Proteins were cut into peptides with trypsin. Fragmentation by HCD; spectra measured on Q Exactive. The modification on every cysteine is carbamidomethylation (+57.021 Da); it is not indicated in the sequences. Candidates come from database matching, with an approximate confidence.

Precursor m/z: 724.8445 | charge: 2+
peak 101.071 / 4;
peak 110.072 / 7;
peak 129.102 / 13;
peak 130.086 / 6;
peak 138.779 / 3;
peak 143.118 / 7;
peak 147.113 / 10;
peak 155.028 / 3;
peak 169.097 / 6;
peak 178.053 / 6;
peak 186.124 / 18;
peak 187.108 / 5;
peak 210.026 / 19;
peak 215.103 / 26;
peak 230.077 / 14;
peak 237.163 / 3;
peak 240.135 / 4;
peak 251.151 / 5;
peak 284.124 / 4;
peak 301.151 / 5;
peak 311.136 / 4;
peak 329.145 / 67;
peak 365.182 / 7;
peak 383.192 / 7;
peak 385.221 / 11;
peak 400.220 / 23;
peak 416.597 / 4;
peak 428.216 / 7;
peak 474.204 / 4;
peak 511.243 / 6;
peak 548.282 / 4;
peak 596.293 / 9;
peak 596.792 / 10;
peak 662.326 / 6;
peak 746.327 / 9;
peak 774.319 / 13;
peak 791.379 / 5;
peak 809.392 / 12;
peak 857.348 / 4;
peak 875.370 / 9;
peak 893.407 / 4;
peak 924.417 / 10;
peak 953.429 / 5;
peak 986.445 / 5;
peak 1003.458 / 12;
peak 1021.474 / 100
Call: VDNVPDFNYHTK
Posterior probability: 99%
Elemental formula: C65H93N17O21 | Theoretical neutral mass: 1447.6732 Da | Bond coverage: 9 of 11 | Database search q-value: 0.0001 | Neutral mass: 1447.674 Da | Order taken from the database: V1-D2, H10-T11
Matched peaks:
mz,ion
1021.47,y8
329.15,b3
215.10,b2
400.22,a4
230.08,internal DN
774.32,internal PDFNYH
129.10,y1-H2O
1003.46,y8-H2O
809.39,y6
385.22,y3
147.11,y1
924.42,y7
110.07,imm(H)
428.22,b4
662.33,y5
130.09,y1-NH3
511.24,y8(2+)
301.15,a3
187.11,a2
791.38,y6-H2O
311.14,b3-H2O
548.28,y4